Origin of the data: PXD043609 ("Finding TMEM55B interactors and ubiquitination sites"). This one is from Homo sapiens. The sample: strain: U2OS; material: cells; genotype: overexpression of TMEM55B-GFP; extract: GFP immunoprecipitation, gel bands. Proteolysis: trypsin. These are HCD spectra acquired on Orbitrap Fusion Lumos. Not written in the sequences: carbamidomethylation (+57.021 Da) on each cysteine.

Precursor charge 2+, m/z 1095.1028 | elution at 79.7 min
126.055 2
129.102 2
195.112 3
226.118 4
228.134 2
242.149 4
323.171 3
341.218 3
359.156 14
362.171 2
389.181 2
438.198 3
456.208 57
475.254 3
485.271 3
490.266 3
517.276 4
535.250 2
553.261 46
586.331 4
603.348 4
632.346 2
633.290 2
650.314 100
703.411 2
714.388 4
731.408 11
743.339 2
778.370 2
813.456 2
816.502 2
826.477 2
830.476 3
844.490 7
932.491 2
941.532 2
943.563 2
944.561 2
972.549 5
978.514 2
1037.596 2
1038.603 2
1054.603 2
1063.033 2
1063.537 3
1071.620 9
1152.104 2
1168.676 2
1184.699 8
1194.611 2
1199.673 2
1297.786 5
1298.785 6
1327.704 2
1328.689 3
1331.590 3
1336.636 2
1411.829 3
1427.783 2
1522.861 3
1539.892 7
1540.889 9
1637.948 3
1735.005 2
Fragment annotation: int PP (195.112) | int QP (226.118) | int QV (228.134) | b2 (242.149) | int QPP (323.171) | int VIQ (341.218) | y3 (359.156) | int DFV (362.171) | y4-18 (438.198) | y4 (456.208) | int DFVI (475.254) | b4 (485.271) | int KDFV (490.266) | int PPPPQ (517.276) | y5-18 (535.250) | y5 (553.261) | y6-17 (633.290) | y6 (650.314) | a6 (703.411) | b6-17 (714.388) | b6 (731.408) | y7 (778.370) | a7 (816.502) | b7-18 (826.477) | b7 (844.490) | a8 (944.561) | b8 (972.549) | b9 (1071.620) | b10 (1184.699) | b11 (1297.786) | b11 M+1 (1298.785) | y12-18 (1327.704) | y12-17 (1328.689) | b12 (1411.829) | b13-17 (1522.861) | b13 (1539.892) | b13 M+1 (1540.889)
Best hit: IQKDFVIQVIINQPPPPQD
Est. probability: 99%
Alternatives: nothing close
Elemental formula: C101H161N25O29
Share of listed intensity explained: 86%
Cleavages seen: 13 of 18
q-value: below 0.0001
Order taken from the database: I1-Q2, K3-D4, F5-V6, P17-D19